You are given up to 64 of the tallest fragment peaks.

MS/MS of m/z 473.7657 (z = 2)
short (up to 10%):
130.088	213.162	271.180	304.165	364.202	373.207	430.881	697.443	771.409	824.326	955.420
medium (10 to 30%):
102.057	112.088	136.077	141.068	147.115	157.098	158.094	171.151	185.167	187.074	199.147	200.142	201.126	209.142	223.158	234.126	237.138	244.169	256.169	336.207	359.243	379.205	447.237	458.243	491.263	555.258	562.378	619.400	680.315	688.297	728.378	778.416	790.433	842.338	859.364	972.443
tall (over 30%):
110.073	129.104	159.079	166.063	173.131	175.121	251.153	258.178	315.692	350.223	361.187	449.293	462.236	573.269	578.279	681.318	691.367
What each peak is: y1 = 175.121, y4 = 447.237, y5 = 578.279, y6 = 691.367, y7 = 790.433, b2 = 157.098, b3 = 256.169, y1-NH3 = 158.094, a2 = 129.104, R-NH3 immonium = 112.088
Putative peptide: GVVIMNASR
Probability correct: 99%
Competing matches: nothing close
Modified residues: none
Chemical formula: C39H71N13O12S
Monoisotopic mass: 945.5066 Da
Error: +10.8 ppm
Bond coverage: 5 of 8
Precursor neutral mass: 945.517 Da
Cleavage: one end was not made by the enzyme

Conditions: Sample conditions: material: bacterial cells; medium: meat simulation medium; time: exponential growth phase. Protease for the digest: trypsin. The spectra come from Q Exactive HF-X, and fragmentation was by HCD.